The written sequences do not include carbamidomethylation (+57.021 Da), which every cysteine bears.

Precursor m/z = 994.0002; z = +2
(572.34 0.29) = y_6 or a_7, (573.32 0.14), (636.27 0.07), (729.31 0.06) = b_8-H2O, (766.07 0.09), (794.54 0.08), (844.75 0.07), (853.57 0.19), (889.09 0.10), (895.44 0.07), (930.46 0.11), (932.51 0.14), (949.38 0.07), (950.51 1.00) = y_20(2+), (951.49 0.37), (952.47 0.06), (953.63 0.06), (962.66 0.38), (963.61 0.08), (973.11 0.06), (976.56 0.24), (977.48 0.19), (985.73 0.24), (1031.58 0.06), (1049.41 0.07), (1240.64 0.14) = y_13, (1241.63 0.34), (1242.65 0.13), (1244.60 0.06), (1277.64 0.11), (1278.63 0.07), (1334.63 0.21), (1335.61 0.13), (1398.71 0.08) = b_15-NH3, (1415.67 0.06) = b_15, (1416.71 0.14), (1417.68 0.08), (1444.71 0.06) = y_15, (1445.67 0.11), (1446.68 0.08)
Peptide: SPATSVGM(ox)PLSAATQPGSVGR
Assignment confidence: 85%
Alternative assignments: none in contention
Mods: oxidation on M8; Molecular formula: C82H139N25O30S; Precursor mass error: +0.9 ppm; Bond coverage: 4 of 20; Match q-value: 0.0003; Observed mass: 1985.986 Da

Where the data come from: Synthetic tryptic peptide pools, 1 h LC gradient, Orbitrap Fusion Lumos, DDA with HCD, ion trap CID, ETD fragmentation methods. MS2 fragmentation method: CID. Fragment m/z values are accurate only to about 0.5. Source: synthetic peptides.